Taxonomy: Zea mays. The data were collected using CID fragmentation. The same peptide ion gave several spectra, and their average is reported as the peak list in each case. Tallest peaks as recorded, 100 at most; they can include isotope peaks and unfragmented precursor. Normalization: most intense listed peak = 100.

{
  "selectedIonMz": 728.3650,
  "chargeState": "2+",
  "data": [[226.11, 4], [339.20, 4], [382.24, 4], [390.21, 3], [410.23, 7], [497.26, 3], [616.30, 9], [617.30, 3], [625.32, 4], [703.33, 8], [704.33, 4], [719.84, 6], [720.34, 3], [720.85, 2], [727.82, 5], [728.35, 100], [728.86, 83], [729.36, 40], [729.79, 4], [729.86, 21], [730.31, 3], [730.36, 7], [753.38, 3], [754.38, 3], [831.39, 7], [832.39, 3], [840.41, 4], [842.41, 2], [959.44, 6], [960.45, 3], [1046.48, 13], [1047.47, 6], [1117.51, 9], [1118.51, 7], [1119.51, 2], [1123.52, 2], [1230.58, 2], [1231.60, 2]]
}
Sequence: PGALASQQSPEGWK
Confidence: almost certain
Mods: none; Elemental formula: C64H98N18O21; Calculated mass: 1454.7154 Da; Bond coverage: 9 of 13; Order not shown by the fragments: P1-A3, P10-E11, W13-K14
Explained peaks:
- y3, 390.21
- y5, 616.30
- y6, 703.33
- y7, 831.39
- y8, 959.44
- y9, 1046.48
- y10, 1117.51
- y11, 1230.58
- b3, 226.11
- b4, 339.20
- b5, 410.23
- b6, 497.26
- b7, 625.32
- b8, 753.38
- b9, 840.41
- b12, 1123.52
- a5, 382.24
- p-NH3 2+, 719.84
- p 2+, 728.35
- y5 isotope, 617.30
- y6 isotope, 704.33
- p-NH3 2+ isotope, 720.34
- p-NH3 2+ 2nd isotope, 720.85
- p 2+ isotope, 728.86
- p 2+ 2nd isotope, 729.36
- p 2+ 3rd isotope, 729.86
- b8 isotope, 754.38
- y7 isotope, 832.39
- y8 isotope, 960.45
- y9 isotope, 1047.47
- y10 isotope, 1118.51
- y10 2nd isotope, 1119.51
- y11 isotope, 1231.60